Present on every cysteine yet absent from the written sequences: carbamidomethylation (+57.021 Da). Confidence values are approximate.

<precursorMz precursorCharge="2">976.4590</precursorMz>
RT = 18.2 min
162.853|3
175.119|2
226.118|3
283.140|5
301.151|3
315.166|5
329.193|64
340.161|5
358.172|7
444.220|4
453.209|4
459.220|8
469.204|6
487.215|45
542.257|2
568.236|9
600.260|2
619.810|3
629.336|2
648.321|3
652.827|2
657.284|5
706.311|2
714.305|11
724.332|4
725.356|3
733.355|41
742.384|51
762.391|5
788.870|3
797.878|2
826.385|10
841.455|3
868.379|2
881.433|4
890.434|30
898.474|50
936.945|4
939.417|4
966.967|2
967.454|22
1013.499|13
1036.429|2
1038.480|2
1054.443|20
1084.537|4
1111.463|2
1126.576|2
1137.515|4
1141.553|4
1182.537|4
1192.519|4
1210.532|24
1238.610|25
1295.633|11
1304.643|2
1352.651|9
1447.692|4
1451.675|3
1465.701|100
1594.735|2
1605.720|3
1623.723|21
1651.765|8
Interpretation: GDKGEP[Oxidation]GGPGADGVP[Oxidation]GKDGPR (high)
Molecular formula: C79H126N26O32
Share of listed intensity explained: 93%
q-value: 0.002
Taxon: Homo sapiens
Residues the ladder does not order: G1-D2, G16-K17, G19-P20
Peak annotations:
162.853|3 = unassigned
175.119|2 = y1
226.118|3 = internal PGA
283.140|5 = b3-H2O
301.151|3 = b3
315.166|5 = internal KGE
329.193|64 = y3
340.161|5 = b4-H2O
358.172|7 = b4
444.220|4 = y4
453.209|4 = internal P[Oxidation]GGPGA
459.220|8 = a5
469.204|6 = b5-H2O
487.215|45 = b5
542.257|2 = unassigned
568.236|9 = unassigned
600.260|2 = b6
619.810|3 = y13++
629.336|2 = y6
648.321|3 = y14++
652.827|2 = unassigned
657.284|5 = b7
706.311|2 = unassigned
714.305|11 = b8
724.332|4 = unassigned
725.356|3 = y7-NH3
733.355|41 = y16++
742.384|51 = y7
762.391|5 = unassigned
788.870|3 = y17-H2O++
797.878|2 = y17++
826.385|10 = y18++
841.455|3 = y8
868.379|2 = b10
881.433|4 = unassigned
890.434|30 = y19++
898.474|50 = y9
936.945|4 = unassigned
939.417|4 = b11
966.967|2 = unassigned
967.454|22 = precursor-H2O++
1013.499|13 = y10
1036.429|2 = b12-H2O
1038.480|2 = unassigned
1054.443|20 = b12
1084.537|4 = y11
1111.463|2 = b13
1126.576|2 = unassigned
1137.515|4 = unassigned
1141.553|4 = y12
1182.537|4 = a14
1192.519|4 = b14-H2O
1210.532|24 = b14
1238.610|25 = y13
1295.633|11 = y14
1304.643|2 = unassigned
1352.651|9 = y15
1447.692|4 = y16-H2O
1451.675|3 = unassigned
1465.701|100 = y16
1594.735|2 = y17
1605.720|3 = b18-H2O
1623.723|21 = b18
1651.765|8 = y18

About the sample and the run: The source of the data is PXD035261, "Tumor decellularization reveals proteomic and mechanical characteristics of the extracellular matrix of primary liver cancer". Species: Homo sapiens. The digesting enzyme was trypsin. Instrument = Orbitrap Fusion Lumos; fragmentation = HCD.